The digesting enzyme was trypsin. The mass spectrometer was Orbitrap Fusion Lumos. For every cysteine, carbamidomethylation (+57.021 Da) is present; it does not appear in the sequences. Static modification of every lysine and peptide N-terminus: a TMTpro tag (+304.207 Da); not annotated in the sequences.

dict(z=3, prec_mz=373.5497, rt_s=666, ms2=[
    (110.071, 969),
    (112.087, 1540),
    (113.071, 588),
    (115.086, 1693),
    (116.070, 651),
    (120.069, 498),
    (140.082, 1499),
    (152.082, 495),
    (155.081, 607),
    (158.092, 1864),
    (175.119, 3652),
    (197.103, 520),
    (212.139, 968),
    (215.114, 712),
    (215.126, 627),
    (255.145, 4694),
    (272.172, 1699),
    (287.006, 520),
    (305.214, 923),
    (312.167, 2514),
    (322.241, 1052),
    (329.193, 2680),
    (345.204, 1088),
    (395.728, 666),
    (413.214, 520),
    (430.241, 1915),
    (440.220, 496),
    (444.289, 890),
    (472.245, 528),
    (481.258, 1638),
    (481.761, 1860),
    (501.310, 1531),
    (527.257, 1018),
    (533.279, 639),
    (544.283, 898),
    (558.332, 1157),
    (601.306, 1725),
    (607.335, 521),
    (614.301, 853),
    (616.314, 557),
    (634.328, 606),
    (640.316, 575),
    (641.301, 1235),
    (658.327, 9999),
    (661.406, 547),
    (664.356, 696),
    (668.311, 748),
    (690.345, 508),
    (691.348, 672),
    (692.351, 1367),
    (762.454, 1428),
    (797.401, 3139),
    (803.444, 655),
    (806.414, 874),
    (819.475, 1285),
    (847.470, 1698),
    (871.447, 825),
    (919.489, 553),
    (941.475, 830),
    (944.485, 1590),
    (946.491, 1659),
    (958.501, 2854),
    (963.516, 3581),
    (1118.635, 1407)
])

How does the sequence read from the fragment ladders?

At charge 3+, a precursor m/z of 373.5497 gives a neutral mass of 1117.627 Da.

y ladder, read from the C-terminal end, beginning with water plus a proton (19.018):
y1 175.119: +156.101 = R
y2 272.172: +97.053 = P
y3 329.193: +57.021 = G
y4 430.241: +101.048 = T
y5 544.283: +114.042 = N
y6 601.306: +57.023 = G
y7 658.327: +57.021 = G
Last y -> MH+ (whole peptide): 460.31 = R with the terminal +304.21

The peptide assignment is RGGNTGPR, for which the calculated mass is 1117.628 Da.

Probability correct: 99%
Peak identities: 112.087 immonium R-NH3, 155.081 internal-GP, 158.092 y1-NH3, 175.119 y1, 255.145 y2-NH3, 272.172 y2, 305.214 cleaved tag, 312.167 y3-NH3, 329.193 y3, 345.204 b4 2+, 395.728 b5 2+, 413.214 y4-NH3, 430.241 y4, 501.310 b2-NH3, 527.257 y5-NH3, 544.283 y5, 558.332 b3-NH3, 601.306 y6, 640.316 y7-H2O, 641.301 y7-NH3, 658.327 y7, 819.475 a6, 847.470 b6, 1118.635 precursor